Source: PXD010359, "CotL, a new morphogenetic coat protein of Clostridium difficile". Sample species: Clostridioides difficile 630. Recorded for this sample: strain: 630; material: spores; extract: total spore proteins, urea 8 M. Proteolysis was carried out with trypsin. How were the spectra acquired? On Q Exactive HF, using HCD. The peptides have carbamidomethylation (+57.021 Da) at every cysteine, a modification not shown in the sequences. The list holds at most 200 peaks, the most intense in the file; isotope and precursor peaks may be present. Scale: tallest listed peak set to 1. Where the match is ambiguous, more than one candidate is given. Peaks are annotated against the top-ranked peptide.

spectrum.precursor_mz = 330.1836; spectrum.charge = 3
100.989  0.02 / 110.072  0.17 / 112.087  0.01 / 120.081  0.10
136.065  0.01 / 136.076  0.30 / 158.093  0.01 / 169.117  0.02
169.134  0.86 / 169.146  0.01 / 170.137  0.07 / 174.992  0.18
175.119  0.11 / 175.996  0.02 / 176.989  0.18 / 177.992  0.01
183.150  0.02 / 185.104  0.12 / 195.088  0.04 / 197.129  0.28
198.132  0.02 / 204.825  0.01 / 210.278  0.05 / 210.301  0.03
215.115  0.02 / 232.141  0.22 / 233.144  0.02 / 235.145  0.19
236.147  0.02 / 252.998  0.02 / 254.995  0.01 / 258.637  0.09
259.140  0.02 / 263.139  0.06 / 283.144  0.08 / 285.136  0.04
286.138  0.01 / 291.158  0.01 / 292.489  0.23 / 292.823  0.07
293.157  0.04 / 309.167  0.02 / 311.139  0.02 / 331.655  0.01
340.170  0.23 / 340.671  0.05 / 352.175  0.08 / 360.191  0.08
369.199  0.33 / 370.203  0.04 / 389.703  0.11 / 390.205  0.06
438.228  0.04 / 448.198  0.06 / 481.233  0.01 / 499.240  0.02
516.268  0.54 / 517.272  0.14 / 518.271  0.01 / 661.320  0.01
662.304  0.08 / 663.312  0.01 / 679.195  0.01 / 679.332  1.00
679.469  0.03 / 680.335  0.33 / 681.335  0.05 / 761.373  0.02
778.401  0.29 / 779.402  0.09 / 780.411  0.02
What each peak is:
  175.119 y1 +R
  232.141 y2 +G
  369.199 y3 +H
  185.104 y3^2
  516.268 y4 +F
  258.637 y4^2
  679.332 y5 +Y
  340.170 y5^2
  778.401 y6 +V
  389.703 y6^2
  438.228 y7^2 +P
  292.489 y7^3
  158.093 y1-NH3
  215.115 y2-NH3
  352.175 y3-NH3
  499.240 y4-NH3
  662.304 y5-NH3
  761.373 y6-NH3
  183.150 a2
  169.134 internal PV-CO
  195.088 internal HG
  197.129 internal PV
  235.145 internal VY-CO
  263.139 internal VY
  283.144 internal YF-CO
  285.136 internal FH
  311.139 internal YF
  360.191 internal PVY
  448.198 internal YFH
  110.072 imm(H)
  112.087 imm(R-NH3)
  120.081 imm(F)
  136.076 imm(Y)
  170.137 internal PV-CO 13C
  198.132 internal PV 13C
  233.144 y2 13C
  236.147 internal VY-CO 13C
  259.140 y4^2 13C
  286.138 internal FH 13C
  292.823 y7^3 13C
  293.157 y7^3 13C2
  340.671 y5^2 13C
  370.203 y3 13C
  390.205 y6^2 13C
  517.272 y4 13C
  518.271 y4 13C2
  663.312 y5-NH3 13C
  680.335 y5 13C
  681.335 y5 13C2
  779.402 y6 13C
  780.411 y6 13C2
Best hit: LPVYFHGR
Confidence in the match: 99%
Mods: none
Formula: C48H69N13O10
Calculated mass: 987.5290 Da
Precursor mass error: -0.1 ppm
Share of listed intensity explained: 91%
From protein: Ferredoxin/flavodoxin oxidoreductase,alpha subunit (CD630_01160, Q18CK8)
Location: 323-330
Protein's organism: Clostridioides difficile
Residues the ladder does not order: none